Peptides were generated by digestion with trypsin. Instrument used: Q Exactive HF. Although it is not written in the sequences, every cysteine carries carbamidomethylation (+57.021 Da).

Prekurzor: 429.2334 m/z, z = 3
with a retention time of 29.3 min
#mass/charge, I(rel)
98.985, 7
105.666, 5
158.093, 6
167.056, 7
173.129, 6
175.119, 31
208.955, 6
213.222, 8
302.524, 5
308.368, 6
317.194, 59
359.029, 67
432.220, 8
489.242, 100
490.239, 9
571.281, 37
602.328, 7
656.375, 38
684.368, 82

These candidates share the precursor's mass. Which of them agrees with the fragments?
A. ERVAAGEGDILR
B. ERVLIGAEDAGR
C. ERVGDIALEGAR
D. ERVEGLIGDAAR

D
Match counts for b and y ions: 1 for A, 1 for B, 2 for C and 7 for D.

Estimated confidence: 99%
Marked peaks: 489.242 = y5 | 684.368 = b6 | 317.194 = y3 | 656.375 = a6 | 571.281 = b5 | 175.119 = y1 | 432.220 = y4 | 602.328 = y6 | 158.093 = y1-17